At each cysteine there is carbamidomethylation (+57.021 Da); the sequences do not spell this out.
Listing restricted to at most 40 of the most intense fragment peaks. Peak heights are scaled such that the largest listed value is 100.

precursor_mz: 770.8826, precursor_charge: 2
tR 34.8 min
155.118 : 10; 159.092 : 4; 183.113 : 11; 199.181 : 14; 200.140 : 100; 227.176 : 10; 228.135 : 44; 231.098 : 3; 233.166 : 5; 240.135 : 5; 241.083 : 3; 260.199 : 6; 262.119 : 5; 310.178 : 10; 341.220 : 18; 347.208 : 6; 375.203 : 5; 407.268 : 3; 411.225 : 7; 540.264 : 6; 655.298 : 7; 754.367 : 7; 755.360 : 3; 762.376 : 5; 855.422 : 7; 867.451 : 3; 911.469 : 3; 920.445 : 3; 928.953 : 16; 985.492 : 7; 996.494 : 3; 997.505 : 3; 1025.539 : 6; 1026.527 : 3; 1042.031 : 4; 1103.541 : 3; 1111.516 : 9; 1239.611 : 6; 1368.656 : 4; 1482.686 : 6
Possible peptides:
* EEEKNDLFEFLK - strong
Calculated monoisotopic mass: 1539.7457 Da; Error: +3.2 ppm; Intensity explained: 7%; Bonds covered: 4 of 11; Order taken from the database: E1-K4, D6-E9, L11-K12
Fragment matches: [(260.199, "y2"), (407.268, "y3"), (911.469, "y7"), (1025.539, "y8"), (241.083, "b2-H2O"), (231.098, "a2"), (762.376, "prec-NH3++")]
Likely interfering peptide: NIIIFGGINEKDEIVDETYK/3 at m/z 770.74, with b2 228.135, y2 310.178, b3 341.220, y3 411.225, y4 540.264, y7 867.451, y8 996.494, y9 1111.516, y10 1239.611, y11 1368.656

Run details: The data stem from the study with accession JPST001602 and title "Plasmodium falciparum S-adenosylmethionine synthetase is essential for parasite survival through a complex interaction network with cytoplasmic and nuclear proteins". Sample details: organism: Plasmodium falciparum; strain: NF54; extract: streptavidin pull-down of biotinylated proteins; method: nanoLC-MS/MS Orbitrap Exploris 480 DDA positive mode. enzyme=trypsin. The peptide ions were fragmented by HCD.